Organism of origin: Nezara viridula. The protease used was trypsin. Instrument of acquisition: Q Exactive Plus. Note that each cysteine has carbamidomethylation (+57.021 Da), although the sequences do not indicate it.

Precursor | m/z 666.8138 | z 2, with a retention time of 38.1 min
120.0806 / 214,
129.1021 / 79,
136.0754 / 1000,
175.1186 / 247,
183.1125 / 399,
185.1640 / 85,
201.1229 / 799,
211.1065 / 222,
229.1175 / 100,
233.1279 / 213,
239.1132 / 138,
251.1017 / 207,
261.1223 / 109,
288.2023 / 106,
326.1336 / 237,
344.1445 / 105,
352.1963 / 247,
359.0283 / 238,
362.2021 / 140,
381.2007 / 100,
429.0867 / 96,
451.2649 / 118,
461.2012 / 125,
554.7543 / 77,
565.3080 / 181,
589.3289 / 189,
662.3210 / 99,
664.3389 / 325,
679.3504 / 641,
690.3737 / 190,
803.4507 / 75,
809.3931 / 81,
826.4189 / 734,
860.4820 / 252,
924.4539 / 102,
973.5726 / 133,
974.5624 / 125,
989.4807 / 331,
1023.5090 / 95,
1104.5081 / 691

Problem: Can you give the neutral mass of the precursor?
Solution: Subtract 1.00728 from the m/z and multiply the result by 2: 1331.613 Da.

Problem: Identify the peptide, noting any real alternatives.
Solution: EVDYFNNYLR
Assignment confidence: 99%

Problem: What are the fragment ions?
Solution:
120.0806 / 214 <imm F>,
129.1021 / 79 <?>,
136.0754 / 1000 <imm Y>,
175.1186 / 247 <y1>,
183.1125 / 399 <?>,
185.1640 / 85 <?>,
201.1229 / 799 <a2>,
211.1065 / 222 <b2-H2O>,
229.1175 / 100 <b2>,
233.1279 / 213 <?>,
239.1132 / 138 <?>,
251.1017 / 207 <?>,
261.1223 / 109 <?>,
288.2023 / 106 <y2>,
326.1336 / 237 <b3-H2O>,
344.1445 / 105 <b3>,
352.1963 / 247 <?>,
359.0283 / 238 <?>,
362.2021 / 140 <?>,
381.2007 / 100 <?>,
429.0867 / 96 <?>,
451.2649 / 118 <y3>,
461.2012 / 125 <?>,
554.7543 / 77 <?>,
565.3080 / 181 <y4>,
589.3289 / 189 <?>,
662.3210 / 99 <y5-NH3>,
664.3389 / 325 <?>,
679.3504 / 641 <y5>,
690.3737 / 190 <?>,
803.4507 / 75 <?>,
809.3931 / 81 <y6-NH3>,
826.4189 / 734 <y6>,
860.4820 / 252 <?>,
924.4539 / 102 <?>,
973.5726 / 133 <?>,
974.5624 / 125 <?>,
989.4807 / 331 <y7>,
1023.5090 / 95 <?>,
1104.5081 / 691 <y8>

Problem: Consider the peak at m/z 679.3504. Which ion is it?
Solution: The ion at m/z 679.3504 is y5, corresponding to the last 5 residues (NNYLR), charge 1+.

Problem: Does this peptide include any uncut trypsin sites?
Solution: No missed cleavages.

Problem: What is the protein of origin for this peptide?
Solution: Serrate RNA effector molecule homolog (NEZAVI_LOCUS1492, A0A9P0E3L2), residues 673 to 682.

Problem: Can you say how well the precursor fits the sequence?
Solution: The m/z should be 666.8146 in theory, so the error is -1.2 ppm.